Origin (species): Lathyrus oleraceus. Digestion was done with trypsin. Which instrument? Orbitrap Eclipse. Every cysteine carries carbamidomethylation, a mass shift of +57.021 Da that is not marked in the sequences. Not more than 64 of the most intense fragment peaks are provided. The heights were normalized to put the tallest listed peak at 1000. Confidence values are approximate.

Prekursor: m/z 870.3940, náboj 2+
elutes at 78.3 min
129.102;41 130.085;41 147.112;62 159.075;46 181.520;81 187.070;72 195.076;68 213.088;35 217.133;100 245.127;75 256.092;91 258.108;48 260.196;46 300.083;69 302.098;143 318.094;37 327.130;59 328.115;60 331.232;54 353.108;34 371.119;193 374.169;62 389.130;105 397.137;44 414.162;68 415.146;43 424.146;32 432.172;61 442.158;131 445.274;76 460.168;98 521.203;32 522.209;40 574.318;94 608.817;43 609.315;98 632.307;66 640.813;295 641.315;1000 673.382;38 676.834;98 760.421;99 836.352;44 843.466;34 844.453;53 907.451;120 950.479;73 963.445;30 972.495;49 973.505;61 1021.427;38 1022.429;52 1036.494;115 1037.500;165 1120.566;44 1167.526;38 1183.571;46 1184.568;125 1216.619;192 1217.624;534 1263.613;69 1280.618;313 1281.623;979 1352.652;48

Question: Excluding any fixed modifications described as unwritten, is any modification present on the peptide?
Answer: Yes. Mods: oxidation on M9.

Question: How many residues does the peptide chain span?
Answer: 16 residues long.

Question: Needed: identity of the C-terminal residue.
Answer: Residue: lysine (K).

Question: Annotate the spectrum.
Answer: {"129.102": "y1-18", "130.085": "y1-17", "147.112": "y1", "159.075": "a2", "187.070": "b2", "260.196": "y2", "300.083": "int. DDS-18", "302.098": "b3", "318.094": "int. DDS", "331.232": "y3", "371.119": "b4-18", "374.169": "int. PFE", "389.130": "b4", "432.172": "a5", "442.158": "b5-18", "445.274": "y4", "460.168": "b5", "521.203": "int. PFEM[Oxidation]", "574.318": "y5", "632.307": "y11-17^2", "640.813": "y11^2", "673.382": "y6", "760.421": "y7", "907.451": "y8", "972.495": "y9-64", "1036.494": "y9", "1183.571": "y10", "1216.619": "y11-64", "1280.618": "y11"}

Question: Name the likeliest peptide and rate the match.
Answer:
- ADDSAPFEM[Oxidation]SVENALK 0.99